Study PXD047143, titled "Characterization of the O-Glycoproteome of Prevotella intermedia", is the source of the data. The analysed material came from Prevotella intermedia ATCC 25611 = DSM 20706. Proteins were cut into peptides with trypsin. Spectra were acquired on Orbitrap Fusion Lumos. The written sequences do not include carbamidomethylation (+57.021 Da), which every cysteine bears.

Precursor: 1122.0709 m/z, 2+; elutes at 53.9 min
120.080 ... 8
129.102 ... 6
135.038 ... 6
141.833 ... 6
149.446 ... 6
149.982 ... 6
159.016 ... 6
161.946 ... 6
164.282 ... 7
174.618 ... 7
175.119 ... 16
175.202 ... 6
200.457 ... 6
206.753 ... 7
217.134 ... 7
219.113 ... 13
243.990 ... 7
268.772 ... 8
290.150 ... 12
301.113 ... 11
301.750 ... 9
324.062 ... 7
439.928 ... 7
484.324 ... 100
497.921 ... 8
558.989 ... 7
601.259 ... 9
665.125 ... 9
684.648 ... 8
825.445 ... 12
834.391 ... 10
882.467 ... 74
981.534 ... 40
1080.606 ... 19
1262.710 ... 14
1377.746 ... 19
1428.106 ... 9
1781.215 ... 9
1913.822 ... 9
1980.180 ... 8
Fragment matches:
175.12 → y1
484.32 → y4
825.45 → y7
882.47 → y8
981.53 → y9
1080.61 → y10
219.11 → b2
290.15 → b3
1262.71 → y12-CH4SO
1377.75 → y13-CH4SO
601.26 → b6-NH3
301.11 → int(DNA)
120.08 → Imm-F
Putative peptide: AFAVDNAIDM(ox)VVVGPEDPLVR
Estimated probability: 0.90
Runners-up: none
Molecular formula: C99H159N25O32S
Mass error: -1.4 ppm
Intensity explained: 63%
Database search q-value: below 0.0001
Protein match: Phosphoribosylamine--glycine ligase (purD, A0A2M8TRK2)
Organism: Prevotella intermedia
Measured neutral mass: 2242.127 Da